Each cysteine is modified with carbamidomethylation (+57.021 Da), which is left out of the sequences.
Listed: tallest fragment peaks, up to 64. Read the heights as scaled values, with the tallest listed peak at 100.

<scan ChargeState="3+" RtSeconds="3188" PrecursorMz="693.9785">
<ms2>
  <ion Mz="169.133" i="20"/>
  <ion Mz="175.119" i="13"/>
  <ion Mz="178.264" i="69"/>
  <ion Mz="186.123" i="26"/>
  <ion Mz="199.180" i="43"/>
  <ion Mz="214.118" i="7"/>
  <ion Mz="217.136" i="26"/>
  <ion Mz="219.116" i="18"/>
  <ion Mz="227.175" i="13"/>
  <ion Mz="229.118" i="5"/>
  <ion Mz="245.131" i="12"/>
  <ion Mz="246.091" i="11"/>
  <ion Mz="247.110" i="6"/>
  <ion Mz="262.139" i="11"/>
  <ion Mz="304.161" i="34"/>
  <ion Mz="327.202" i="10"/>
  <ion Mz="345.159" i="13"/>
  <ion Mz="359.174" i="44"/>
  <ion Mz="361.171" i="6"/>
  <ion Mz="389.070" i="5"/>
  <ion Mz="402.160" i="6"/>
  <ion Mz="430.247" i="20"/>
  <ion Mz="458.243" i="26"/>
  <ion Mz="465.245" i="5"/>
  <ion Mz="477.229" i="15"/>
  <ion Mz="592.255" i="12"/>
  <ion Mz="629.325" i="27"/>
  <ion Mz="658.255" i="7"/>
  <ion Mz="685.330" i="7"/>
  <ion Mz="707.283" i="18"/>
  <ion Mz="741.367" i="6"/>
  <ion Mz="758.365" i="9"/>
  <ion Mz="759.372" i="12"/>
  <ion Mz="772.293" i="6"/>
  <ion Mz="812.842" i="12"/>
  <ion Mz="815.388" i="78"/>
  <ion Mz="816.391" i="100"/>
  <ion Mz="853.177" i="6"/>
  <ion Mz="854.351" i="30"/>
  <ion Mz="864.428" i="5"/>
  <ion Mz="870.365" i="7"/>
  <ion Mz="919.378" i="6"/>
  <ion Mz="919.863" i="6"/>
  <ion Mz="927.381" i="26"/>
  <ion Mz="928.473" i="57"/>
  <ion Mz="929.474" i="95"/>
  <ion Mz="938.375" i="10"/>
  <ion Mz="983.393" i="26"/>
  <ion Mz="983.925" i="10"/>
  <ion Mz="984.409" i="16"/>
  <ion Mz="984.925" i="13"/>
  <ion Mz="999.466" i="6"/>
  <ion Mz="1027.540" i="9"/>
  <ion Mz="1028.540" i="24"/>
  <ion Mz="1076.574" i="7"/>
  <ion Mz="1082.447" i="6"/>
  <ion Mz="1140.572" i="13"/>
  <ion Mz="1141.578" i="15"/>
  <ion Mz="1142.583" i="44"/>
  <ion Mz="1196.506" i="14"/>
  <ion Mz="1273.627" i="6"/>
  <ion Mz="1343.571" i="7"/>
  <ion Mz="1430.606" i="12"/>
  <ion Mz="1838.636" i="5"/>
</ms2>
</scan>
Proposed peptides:
#1 ILNN[Deamidated]GHSFNVEFDDSQDK (very likely, 95%)
Modified residues: deamidation on N4
Calculated mass: 2078.9181 Da
Error: -2.1 ppm
Matched intensity: 21%
What each peak is: a2 (199.180), b2 (227.175), y2 (262.139), y4 (477.229), y5 (592.255), y6 (707.283), y14 2+ (812.842), y7 (854.351), y15 2+ (870.365), y16 2+ (927.381), y8 (983.393), y17 2+ (983.925), y10 (1196.506), y11 (1343.571), y12 (1430.606)

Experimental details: Putamen and entorhinal cortex patches lysed in RIPA; 5 µg protein short SDS-PAGE, in-gel trypsin digestion, peptide extraction; label-free LC-MS/MS on Orbitrap Fusion Lumos. Sample details: organism: Papio (baboon). The proteins had been digested by trypsin. Instrument: Orbitrap Fusion Lumos (fragmentation by HCD).